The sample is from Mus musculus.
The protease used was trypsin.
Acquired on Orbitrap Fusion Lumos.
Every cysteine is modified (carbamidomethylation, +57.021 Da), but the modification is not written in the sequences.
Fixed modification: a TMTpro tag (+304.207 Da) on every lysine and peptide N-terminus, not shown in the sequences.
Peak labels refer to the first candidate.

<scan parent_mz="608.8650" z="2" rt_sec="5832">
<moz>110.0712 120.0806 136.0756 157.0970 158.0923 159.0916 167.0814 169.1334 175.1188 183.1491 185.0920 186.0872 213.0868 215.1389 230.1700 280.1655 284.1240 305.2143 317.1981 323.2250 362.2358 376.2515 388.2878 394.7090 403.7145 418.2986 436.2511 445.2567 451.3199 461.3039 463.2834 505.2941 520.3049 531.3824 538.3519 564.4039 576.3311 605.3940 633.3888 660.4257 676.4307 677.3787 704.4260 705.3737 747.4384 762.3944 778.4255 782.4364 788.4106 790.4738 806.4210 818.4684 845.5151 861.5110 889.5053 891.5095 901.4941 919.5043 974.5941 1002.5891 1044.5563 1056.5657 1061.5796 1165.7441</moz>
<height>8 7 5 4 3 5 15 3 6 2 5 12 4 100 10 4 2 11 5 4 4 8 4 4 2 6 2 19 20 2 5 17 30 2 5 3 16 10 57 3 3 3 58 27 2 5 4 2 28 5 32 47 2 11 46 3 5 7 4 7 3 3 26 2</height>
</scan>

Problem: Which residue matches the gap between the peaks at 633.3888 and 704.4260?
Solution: The observed gap, 71.0372, agrees with the residue mass of alanine (A), 71.0371.

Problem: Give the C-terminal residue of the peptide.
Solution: The residue is valine (V).

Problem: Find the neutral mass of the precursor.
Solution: Result 1215.715 Da; calc: (m/z − 1.00728) × 2.

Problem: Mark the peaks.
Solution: y2 (215.1389); b1 (362.2358); b2 (463.2834); b3 (520.3049); b4 (633.3888); b5 (704.4260); b6 (818.4684); b7 (889.5053); b8 (1002.5891); a4 (605.3940); a5 (676.4307); a6 (790.4738); a7 (861.5110); a8 (974.5941); int AN-CO (158.0923); int AN (186.0872); whole tag (305.2143)

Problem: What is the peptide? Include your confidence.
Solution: GTGLANALPV, probability 99%

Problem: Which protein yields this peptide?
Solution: Vesicle transport protein SFT2C (Sft2d3, Q9CSV6), residues 203 to 212.

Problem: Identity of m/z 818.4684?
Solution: The signal at m/z 818.4684 corresponds to b6, namely the first 6 residues (GTGLAN), charge 1+.